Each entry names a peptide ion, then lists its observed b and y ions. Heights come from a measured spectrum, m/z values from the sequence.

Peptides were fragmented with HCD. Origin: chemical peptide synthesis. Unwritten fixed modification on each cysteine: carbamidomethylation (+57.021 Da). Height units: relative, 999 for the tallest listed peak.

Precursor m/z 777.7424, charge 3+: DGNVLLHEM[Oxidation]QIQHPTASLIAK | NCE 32
147.113 360 y1 | 173.056 90 b2
218.150 529 y2 | 287.099 739 b3
331.234 130 y3 | 386.167 430 b4
400.747 110 y8(2+) | 444.318 30 y4
469.277 100 y9(2+) | 499.251 230 b5
531.350 70 y5 | 577.269 70 b10(2+)
589.848 20 y11(2+) | 602.387 50 y6
612.335 120 b6 | 703.435 90 y7
727.395 60 y13(2+) | 749.394 100 b7
766.370 150 b13(2+) | 791.917 100 y14(2+)
800.488 999 y8 | 860.446 410 y15(2+)
865.420 70 b15(2+) | 878.437 130 b8
916.988 230 y16(2+) | 937.547 240 y9
944.455 130 b17(2+) | 973.530 200 y17(2+)
1000.997 160 b18(2+) | 1057.539 100 b19(2+)
1065.605 100 y10 | 1093.057 50 b20(2+)
1153.531 140 b10 | 1266.615 100 b11
1394.673 140 b12 | 1531.732 60 b13

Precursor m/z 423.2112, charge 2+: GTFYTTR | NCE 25
159.076 180 b2 | 175.119 320 y1
270.642 10 y4(2+) | 276.167 80 y2
306.145 20 b3 | 344.177 170 y5(2+)
377.214 739 y3 | 540.278 999 y4
687.346 719 y5

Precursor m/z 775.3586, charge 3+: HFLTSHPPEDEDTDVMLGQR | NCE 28
175.119 30 y1 | 285.135 190 b2
360.199 50 y3 | 362.182 30 b6(2+)
398.219 20 b3 | 473.283 30 y4
523.756 20 b9(2+) | 581.270 30 b10(2+)
586.298 60 b5 | 604.324 60 y5
703.392 90 y6 | 723.357 210 b6
752.833 30 y13(2+) | 753.828 20 b13(2+)
801.359 999 y14(2+) | 811.342 110 b14(2+)
860.876 60 b15(2+) | 919.467 100 y8
963.929 60 y17(2+) | 1020.471 310 y18(2+)
1034.494 60 y9 | 1094.005 210 y19(2+)
1163.536 70 y10 | 1504.658 70 y13

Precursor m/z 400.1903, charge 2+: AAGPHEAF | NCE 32
143.081 759 b2 | 166.086 999 y1
200.103 80 b3 | 300.642 90 y5(2+)
329.153 70 y6(2+) | 434.215 170 b5
503.225 420 y4 | 563.257 509 b6
600.278 280 y5 | 634.294 110 b7
657.299 410 y6 | 728.336 280 y7

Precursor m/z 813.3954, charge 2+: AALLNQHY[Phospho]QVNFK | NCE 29
143.081 70 b2 | 147.113 340 y1
256.166 969 b3 | 294.181 609 y2
369.250 180 b4 | 408.224 659 y3
483.293 70 b5 | 507.293 180 y4
508.223 120 y7(2+) | 560.253 180 b9(2+)
609.787 140 b10(2+) | 611.351 50 b6
629.274 749 y9(2+) | 635.351 140 y5
666.808 250 b11(2+) | 685.816 999 y10(2+)
740.343 190 b12(2+) | 742.358 929 y11(2+)
748.410 130 b7 | 777.877 210 y12(2+)
878.381 480 y6 | 991.440 250 b8
1015.440 649 y7 | 1119.498 310 b9
1143.498 50 y8 | 1218.567 629 b10
1257.541 639 y9 | 1332.610 509 b11
1370.625 180 y10 | 1479.678 200 b12

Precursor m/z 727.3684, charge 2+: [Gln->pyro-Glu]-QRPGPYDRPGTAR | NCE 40
175.119 260 y1 | 246.156 50 y2
268.140 999 b2 | 329.193 160 y6(2+)
347.204 10 y3 | 365.193 10 b3
404.225 30 y4 | 422.215 40 b4
477.233 80 b8(2+) | 501.278 579 y5
545.275 20 y10(2+) | 593.802 140 y11(2+)
604.794 40 b11(2+) | 657.379 230 y6
682.331 50 b6 | 797.358 739 b7
953.459 20 b8 | 1186.596 100 y11
1279.618 30 b12

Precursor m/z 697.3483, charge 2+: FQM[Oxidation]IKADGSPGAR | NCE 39
175.119 190 y1 | 246.156 20 y2
276.134 849 b2 | 303.178 20 y3
400.230 230 y4 | 423.170 330 b3
429.725 160 y9(2+) | 486.267 20 y10(2+)
487.262 50 y5 | 536.254 20 b4
544.284 999 y6 | 559.785 70 y11(2+)
623.814 20 y12(2+) | 659.311 420 y7
730.348 909 y8 | 858.443 669 y9
971.527 290 y10 | 1118.562 30 y11

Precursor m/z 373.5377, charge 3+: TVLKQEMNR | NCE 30
175.119 140 y1 | 201.123 120 b2
289.162 80 y2 | 403.203 310 y6(2+)
420.202 170 y3 | 459.745 160 y7(2+)
509.279 40 y8(2+) | 549.245 320 y4
677.304 999 y5 | 805.398 170 y6

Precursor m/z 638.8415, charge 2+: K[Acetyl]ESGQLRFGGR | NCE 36
175.119 310 y1 | 232.140 30 y2
289.162 160 y3 | 300.155 410 b2
387.187 190 b3 | 417.241 20 y7(2+)
436.230 410 y4 | 445.751 80 y8(2+)
489.267 999 y9(2+) | 553.789 70 y10(2+)
572.267 70 b5 | 841.453 110 b7
890.495 40 y8 | 977.528 40 y9
1045.542 20 b9 | 1102.564 180 b10
1106.570 20 y10

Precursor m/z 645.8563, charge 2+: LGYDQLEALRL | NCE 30
132.102 70 y1 | 171.113 190 b2
288.203 280 y2 | 334.176 110 b3
401.287 180 y3 | 421.758 30 y7(2+)
449.203 250 b4 | 472.324 529 y4
479.272 20 y8(2+) | 560.803 50 y9(2+)
577.262 120 b5 | 580.309 70 b10(2+)
589.314 20 y10(2+) | 601.367 999 y5
690.346 40 b6 | 714.451 819 y6
819.388 20 b7 | 842.509 539 y7
890.425 30 b8 | 957.536 779 y8
1120.600 190 y9 | 1159.611 30 b10
1177.621 470 y10

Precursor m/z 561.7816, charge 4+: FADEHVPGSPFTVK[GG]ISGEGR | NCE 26
175.119 30 y1 | 219.113 150 b2
232.140 100 y2 | 253.122 30 y5(2+)
300.624 130 b5(2+) | 309.664 50 y6(2+)
334.140 30 b3 | 350.158 200 b6(2+)
354.196 10 y9(3+) | 361.183 20 y3
418.204 290 y4 | 430.733 320 y7(2+)
435.570 120 y11(3+) | 470.712 80 b9(2+)
480.267 170 y8(2+) | 505.237 979 y5
515.939 300 y14(3+) | 519.238 100 b10(2+)
530.791 130 y9(2+) | 542.935 50 b14(3+)
592.772 50 b11(2+) | 594.648 40 y16(3+)
600.241 470 b5 | 604.325 90 y10(2+)
618.321 719 y6 | 637.662 30 y17(3+)
643.296 140 b12(2+) | 652.852 470 y11(2+)
671.662 30 b18(3+) | 676.004 230 y18(3+)
692.830 30 b13(2+) | 696.367 80 y12(2+)
699.310 549 b6 | 699.684 250 y19(3+)
724.878 60 y13(2+) | 773.405 999 y14(2+)
813.899 50 b14(2+) | 822.939 40 y15(2+)
853.384 40 b8 | 860.458 310 y7
940.416 260 b9 | 959.527 80 y8
1060.575 70 y9 | 1184.537 30 b11
1384.653 20 b13

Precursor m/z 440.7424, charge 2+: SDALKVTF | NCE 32
166.086 999 y1 | 203.066 559 b2
267.134 140 y2 | 274.103 230 b3
387.187 60 b4 | 494.297 260 y4
607.381 110 y5 | 614.351 90 b6
678.419 120 y6 | 715.398 30 b7

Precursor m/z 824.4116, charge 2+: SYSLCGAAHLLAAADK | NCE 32
147.113 290 y1 | 251.103 569 b2
262.140 360 y2 | 333.177 260 y3
338.135 659 b3 | 404.214 330 y4
451.219 100 b4 | 475.251 390 y5
519.291 110 y11(2+) | 588.335 330 y6
599.306 589 y12(2+) | 611.249 30 b5
655.848 370 y13(2+) | 699.364 509 y14(2+)
701.419 290 y7 | 780.896 50 y15(2+)
838.478 450 y8 | 909.515 480 y9
947.404 220 b9 | 980.552 170 y10
1037.574 999 y11 | 1060.488 290 b10
1173.572 210 b11 | 1197.604 939 y12
1244.609 130 b12 | 1310.688 200 y13
1315.646 120 b13 | 1386.683 100 b14
1397.721 250 y14 | 1501.710 90 b15

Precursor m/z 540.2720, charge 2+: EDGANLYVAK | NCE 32
147.113 440 y1 | 218.150 999 y2
245.077 150 b2 | 302.098 80 b3
317.218 659 y3 | 354.208 20 y6(2+)
480.282 859 y4 | 593.366 509 y5
600.262 10 b6 | 707.409 789 y6
778.446 110 y7 | 835.467 430 y8
950.494 160 y9